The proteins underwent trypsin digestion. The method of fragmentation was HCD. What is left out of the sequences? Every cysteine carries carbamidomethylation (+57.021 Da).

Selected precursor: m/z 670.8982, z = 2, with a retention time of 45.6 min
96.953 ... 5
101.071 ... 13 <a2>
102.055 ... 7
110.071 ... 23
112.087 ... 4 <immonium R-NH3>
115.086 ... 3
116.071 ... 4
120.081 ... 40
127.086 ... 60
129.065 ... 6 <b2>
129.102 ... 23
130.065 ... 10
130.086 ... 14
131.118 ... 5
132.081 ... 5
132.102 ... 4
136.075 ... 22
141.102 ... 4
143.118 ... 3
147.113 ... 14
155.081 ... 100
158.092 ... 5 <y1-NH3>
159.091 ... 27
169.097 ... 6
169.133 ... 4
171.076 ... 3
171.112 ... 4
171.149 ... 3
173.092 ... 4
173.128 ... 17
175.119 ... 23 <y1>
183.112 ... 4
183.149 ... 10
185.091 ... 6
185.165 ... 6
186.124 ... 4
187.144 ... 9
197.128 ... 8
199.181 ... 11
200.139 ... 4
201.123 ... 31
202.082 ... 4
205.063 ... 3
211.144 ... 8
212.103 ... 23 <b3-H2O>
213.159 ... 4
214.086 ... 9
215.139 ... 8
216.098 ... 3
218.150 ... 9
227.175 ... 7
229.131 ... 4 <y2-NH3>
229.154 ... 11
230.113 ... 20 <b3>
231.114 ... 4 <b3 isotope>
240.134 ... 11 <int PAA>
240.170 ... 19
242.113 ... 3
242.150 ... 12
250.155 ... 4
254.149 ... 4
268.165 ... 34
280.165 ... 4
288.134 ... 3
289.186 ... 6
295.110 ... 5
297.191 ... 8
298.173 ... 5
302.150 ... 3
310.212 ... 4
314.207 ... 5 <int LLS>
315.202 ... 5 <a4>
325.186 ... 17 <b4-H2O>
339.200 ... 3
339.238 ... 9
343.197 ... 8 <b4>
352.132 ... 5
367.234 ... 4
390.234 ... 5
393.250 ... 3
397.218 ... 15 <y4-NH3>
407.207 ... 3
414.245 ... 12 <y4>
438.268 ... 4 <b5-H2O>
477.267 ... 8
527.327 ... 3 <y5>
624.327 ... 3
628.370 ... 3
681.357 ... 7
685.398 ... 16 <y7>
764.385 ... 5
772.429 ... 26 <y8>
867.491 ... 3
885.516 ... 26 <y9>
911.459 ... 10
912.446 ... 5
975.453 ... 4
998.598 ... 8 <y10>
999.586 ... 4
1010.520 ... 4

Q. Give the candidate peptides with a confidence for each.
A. GATLLLSGTLPAAR
How sure: almost certain, 99%
Alternatives: nothing close
Likely interfering peptide: GPLVFM[Oxidation]GFSTAAK (2+, m/z 671.35): y1 = 147.113, b2 = 155.081, y2 = 218.150, b3 = 268.165, y3 = 289.186, b4 = 367.234, y4 = 390.234, y5 = 477.267, y7 = 681.357, y9 = 975.453